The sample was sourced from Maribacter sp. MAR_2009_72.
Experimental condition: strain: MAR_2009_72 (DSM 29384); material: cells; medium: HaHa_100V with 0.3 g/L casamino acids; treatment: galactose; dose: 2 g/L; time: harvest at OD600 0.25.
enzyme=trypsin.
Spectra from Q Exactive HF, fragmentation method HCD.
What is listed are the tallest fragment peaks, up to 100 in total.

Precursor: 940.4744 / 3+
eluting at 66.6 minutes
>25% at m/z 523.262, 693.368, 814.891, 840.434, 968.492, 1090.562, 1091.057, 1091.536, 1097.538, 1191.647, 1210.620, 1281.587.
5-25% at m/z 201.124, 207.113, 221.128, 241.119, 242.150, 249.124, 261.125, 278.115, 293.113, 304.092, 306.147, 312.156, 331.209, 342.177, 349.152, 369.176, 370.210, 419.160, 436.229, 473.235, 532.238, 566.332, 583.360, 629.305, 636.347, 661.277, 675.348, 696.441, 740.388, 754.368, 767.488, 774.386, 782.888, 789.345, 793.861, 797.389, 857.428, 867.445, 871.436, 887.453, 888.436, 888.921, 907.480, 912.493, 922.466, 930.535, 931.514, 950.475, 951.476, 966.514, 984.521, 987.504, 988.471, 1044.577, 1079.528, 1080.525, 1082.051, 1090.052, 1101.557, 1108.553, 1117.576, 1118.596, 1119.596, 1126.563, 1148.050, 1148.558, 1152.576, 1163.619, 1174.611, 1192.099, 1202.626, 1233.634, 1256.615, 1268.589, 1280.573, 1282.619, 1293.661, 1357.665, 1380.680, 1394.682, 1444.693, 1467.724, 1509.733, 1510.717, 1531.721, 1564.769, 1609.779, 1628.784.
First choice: LKNVQLAYNFPSSM(ox)IEQFGLSNFR (confidence 99%)
PTMs: oxidation on M14
Molecular formula: C128H195N33O37S
Theoretical neutral mass: 2818.4112 Da
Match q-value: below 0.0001
Order not shown by the fragments: L1-Q5, N22-R24
Peak annotations: y3 436.23, y4 523.26, y5 636.35, y6 693.37, y7 840.43, y8 968.49, y9 1097.54, y10 1210.62, y11 1357.67, y12 1444.69, y13 1531.72, y14 1628.78, y14 2+ 814.89, y15 2+ 888.44, b5 583.36, b6 696.44, b7 767.49, b8 930.54, b9 1044.58, b10 1191.65, b14 1609.78, y6-H2O 675.35, y8-H2O 950.48, y8-NH3 951.48, y9-H2O 1079.53, y9-NH3 1080.53, y11-CH4SO 1293.66, y13-CH4SO 1467.72, y14-CH4SO 1564.77, y14-CH4SO 2+ 782.89, b5-NH3 566.33, b10-NH3 1174.61, internal-LS 201.12, internal-QL 242.15, internal-M(ox)I 261.13, internal-YN 278.12, internal-NVQ 342.18, internal-AYN 349.15, internal-PSSM(ox) 419.16